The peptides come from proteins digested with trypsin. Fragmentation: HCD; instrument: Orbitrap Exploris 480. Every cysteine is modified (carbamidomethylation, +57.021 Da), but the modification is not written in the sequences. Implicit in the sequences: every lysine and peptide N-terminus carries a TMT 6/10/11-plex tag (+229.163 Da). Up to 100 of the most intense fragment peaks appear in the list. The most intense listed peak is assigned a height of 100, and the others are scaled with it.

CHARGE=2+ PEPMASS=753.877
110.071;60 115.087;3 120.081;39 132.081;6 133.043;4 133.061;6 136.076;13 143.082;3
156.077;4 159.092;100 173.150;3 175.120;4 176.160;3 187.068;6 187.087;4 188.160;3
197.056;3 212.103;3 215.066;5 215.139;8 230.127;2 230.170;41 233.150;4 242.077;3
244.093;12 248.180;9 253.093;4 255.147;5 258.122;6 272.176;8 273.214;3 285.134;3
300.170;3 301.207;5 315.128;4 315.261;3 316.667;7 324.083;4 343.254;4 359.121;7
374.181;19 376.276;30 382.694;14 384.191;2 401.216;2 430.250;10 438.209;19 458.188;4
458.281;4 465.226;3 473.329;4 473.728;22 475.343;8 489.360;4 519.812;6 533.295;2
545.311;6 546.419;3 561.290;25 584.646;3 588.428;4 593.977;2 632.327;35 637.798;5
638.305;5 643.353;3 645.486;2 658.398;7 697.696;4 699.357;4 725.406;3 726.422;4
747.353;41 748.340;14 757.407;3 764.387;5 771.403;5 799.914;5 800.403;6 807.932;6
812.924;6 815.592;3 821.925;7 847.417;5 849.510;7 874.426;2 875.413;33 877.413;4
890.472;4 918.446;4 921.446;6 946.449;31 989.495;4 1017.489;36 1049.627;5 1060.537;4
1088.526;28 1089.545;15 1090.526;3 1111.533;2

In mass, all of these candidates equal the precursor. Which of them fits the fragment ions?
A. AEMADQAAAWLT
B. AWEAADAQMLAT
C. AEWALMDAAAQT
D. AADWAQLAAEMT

Choice A, AEMADQAAAWLT.

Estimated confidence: 0.99
Fragment ions: 159.092 imm(W); 215.139 y2-H2O; 230.170 tag ion; 233.150 y2; 273.214 a1; 301.207 b1; 315.128 int(ADQ); 401.216 y3-H2O; 430.250 b2; 533.295 a3; 561.290 b3; 632.327 b4; 747.353 b5; 847.417 a6; 875.413 b6; 946.449 b7; 989.495 a8; 1017.489 b8; 1060.537 a9; 1088.526 b9